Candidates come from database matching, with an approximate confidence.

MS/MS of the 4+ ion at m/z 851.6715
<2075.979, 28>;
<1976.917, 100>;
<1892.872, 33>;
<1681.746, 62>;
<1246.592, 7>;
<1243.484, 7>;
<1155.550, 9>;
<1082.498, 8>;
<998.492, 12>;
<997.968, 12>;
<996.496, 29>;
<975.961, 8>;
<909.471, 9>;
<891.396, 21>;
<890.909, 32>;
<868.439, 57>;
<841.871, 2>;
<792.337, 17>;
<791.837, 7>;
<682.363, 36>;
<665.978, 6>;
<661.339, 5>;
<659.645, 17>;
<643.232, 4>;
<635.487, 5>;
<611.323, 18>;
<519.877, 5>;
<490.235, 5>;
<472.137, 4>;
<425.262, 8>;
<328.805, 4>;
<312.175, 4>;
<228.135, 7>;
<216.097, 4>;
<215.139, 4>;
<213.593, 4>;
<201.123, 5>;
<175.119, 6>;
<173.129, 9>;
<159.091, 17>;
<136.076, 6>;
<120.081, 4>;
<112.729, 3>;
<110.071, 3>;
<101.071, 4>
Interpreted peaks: 101.071 (immonium Q); 110.071 (immonium H); 120.081 (immonium F); 159.091 (immonium W); 173.129 (int. TV-CO); 175.119 (y(1)); 201.123 (int. TV); 215.139 (int. LT); 216.097 (int. SQ); 228.135 (int. QV); 312.175 (y(2)); 425.262 (y(3)); 490.235 (y(8)-NH3++); 611.323 (y(5)); 682.363 (y(6)); 791.837 (b(12)++); 868.439 (y(7)); 890.909 (b(14)++); 996.496 (y(8)); 997.968 (b(16)++); 1082.498 (b(18)-NH3++); 1681.746 (b(13)); 1976.917 (b(16)-H2O); 2075.979 (b(17)-H2O)
Putative peptide: EREDWFQDHPNQVVLTVSQVQWAADIHR (fairly confident)
PTMs: none
Molecular formula: C151H223N45O46
Calculated mass: 3402.6494 Da
Intensity explained: 71%
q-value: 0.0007
Source protein: Dynein heavy chain at 16F (Dhc16F, Q9VWZ3)
Species: Drosophila melanogaster
Observed mass: 3402.657 Da

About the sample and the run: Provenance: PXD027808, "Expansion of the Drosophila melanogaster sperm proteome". The sample is from Drosophila melanogaster. Conditions of this sample: strain: w1118; material: sperm from seminal vesicles; time: 7 days old; medium: cornmeal medium. enzyme=trypsin. The instrument in this experiment was Q Exactive.